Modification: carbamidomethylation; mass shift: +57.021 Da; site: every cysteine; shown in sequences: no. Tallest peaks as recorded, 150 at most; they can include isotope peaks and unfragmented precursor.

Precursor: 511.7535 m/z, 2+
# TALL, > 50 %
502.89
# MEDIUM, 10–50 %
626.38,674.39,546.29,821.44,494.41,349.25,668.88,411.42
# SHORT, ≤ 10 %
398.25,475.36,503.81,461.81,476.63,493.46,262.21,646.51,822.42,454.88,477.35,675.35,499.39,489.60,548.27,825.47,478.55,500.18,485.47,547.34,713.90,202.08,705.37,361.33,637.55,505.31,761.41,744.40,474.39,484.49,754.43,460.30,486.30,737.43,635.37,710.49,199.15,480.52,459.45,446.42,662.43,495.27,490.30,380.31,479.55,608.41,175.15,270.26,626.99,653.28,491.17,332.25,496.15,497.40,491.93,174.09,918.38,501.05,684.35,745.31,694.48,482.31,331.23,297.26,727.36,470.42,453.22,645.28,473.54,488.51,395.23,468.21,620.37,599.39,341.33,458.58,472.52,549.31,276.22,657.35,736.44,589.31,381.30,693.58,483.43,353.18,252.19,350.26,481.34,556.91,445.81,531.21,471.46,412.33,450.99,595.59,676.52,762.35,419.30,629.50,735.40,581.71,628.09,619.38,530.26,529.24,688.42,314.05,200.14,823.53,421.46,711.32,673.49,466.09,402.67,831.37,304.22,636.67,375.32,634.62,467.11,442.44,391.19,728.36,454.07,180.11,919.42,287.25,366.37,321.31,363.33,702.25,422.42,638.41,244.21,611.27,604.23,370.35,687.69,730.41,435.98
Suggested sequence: NSFQANVSR (very strong)
Molecular formula: C42H67N15O15 | Monoisotopic mass: 1021.4941 Da | Explained intensity: 45% | Cleavages seen: 7 of 8 | Neutral mass: 1021.492 Da | Residues the ladder does not order: N1-S2
Fragment annotation: 175.15 y1; 202.08 b2; 262.21 y2; 332.25 b3-NH3; 349.25 b3; 350.26 b3 iso1; 361.33 y3; 411.42 y7++; 460.30 b4-NH3; 475.36 y4; 477.35 b4; 502.89 prec-H2O++; 546.29 y5; 547.34 y5 iso1; 548.27 b5; 549.31 b5 iso1; 662.43 b6; 674.39 y6; 675.35 y6 iso1; 744.40 b7-NH3; 745.31 b7-NH3 iso1; 761.41 b7; 762.35 b7 iso1; 821.44 y7; 822.42 y7 iso1

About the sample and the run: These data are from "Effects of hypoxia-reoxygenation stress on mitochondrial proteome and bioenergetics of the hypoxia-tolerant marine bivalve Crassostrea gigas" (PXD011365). Sampled organism(s): Magallana gigas. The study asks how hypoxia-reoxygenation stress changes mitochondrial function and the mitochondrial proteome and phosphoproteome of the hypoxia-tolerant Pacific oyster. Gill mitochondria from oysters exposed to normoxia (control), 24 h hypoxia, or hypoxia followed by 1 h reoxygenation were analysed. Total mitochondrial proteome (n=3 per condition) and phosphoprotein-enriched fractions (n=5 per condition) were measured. Experimental condition: material: gill mitochondria; extract: phosphoprotein-enriched mitochondrial proteins. For digestion, trypsin was used. MS2 resolution: low (0.5 m/z tolerance).